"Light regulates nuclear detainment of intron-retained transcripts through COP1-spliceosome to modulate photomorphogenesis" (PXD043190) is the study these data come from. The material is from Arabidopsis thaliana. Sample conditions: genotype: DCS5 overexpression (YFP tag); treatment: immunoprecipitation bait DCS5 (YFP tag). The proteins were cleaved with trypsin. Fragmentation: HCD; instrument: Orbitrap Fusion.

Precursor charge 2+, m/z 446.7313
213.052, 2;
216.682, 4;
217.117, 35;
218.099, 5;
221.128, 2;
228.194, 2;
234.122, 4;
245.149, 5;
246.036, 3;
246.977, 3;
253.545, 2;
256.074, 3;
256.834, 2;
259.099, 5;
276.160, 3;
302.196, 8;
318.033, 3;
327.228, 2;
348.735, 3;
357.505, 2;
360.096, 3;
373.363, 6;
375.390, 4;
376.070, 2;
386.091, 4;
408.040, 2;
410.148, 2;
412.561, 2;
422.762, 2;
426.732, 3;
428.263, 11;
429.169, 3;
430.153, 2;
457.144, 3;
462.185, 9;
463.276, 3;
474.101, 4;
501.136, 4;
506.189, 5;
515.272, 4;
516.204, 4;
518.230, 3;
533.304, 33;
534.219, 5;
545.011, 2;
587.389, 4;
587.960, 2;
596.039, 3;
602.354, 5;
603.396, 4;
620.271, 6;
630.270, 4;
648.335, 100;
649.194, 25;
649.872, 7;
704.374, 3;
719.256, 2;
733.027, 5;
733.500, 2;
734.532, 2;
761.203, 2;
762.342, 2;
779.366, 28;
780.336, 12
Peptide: LMDASVTR
Conf.: firm, 99%
PTMs: none
Molecular formula: C36H65N11O13S
Monoisotopic mass: 891.4484 Da
Error: -0.4 ppm
Bond coverage: 5 of 7
Measured neutral mass: 891.448 Da
Fragment assignments: [(648.335, "y6"), (533.304, "y5"), (779.366, "y7"), (518.230, "b5"), (276.160, "y2"), (762.342, "y7-NH3")]